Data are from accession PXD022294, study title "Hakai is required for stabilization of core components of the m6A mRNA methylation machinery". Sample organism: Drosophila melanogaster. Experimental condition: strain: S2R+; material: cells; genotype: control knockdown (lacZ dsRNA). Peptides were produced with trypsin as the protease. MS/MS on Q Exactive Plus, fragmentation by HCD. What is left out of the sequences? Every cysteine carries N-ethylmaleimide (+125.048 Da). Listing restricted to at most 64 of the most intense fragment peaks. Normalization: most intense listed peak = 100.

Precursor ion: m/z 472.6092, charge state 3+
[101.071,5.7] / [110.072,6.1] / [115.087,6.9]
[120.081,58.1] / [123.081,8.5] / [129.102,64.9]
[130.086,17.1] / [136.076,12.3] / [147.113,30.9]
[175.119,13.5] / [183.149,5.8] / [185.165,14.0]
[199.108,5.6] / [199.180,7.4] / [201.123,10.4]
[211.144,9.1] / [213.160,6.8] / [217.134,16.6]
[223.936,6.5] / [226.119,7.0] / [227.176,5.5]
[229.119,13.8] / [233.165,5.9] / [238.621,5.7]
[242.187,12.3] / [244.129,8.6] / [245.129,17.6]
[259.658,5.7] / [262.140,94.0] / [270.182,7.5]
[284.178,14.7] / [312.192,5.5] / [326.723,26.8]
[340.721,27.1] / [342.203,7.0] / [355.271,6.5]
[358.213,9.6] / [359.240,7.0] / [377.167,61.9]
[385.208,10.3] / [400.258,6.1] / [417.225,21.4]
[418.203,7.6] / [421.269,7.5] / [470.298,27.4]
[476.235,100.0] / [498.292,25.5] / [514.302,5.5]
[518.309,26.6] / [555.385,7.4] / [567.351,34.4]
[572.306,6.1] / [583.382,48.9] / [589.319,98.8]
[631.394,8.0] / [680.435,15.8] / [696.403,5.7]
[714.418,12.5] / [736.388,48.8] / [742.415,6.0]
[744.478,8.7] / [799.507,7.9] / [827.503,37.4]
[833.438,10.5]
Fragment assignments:
| m/z | ion |
|---|---|
| 476.24 | y4 |
| 589.32 | y5 |
| 262.14 | y2 |
| 129.10 | y1-H2O |
| 377.17 | y3 |
| 120.08 | imm. F |
| 583.38 | b5 |
| 736.39 | y6 |
| 827.50 | b7 |
| 147.11 | y1 |
| 470.30 | b4 |
| 340.72 | b6²⁺ |
| 417.23 | y7²⁺ |
| 245.13 | int. PF |
| 130.09 | y1-NH3 |
| 217.13 | int. PF-CO |
| 680.44 | b6 |
| 185.17 | int. IV-CO |
| 229.12 | int. LD |
| 242.19 | b2 |
| 833.44 | y7 |
| 201.12 | int. LD-CO |
| 358.21 | int. LPF |
| 211.14 | int. LP |
| 244.13 | y2-H2O |
| 799.51 | a7 |
| 555.39 | a5 |
| 342.20 | int. LDL |
| 213.16 | int. IV |
| 355.27 | b3 |
| 572.31 | int. PFIVD |
| 183.15 | int. LP-CO |
| 238.62 | y4²⁺ |
Possible peptides:
#1 LKLDLPFIVDDK [99%]
Modified residues: none
Elemental formula: C67H110N14O19
Explained intensity: 74%
Observed mass: 1414.806 Da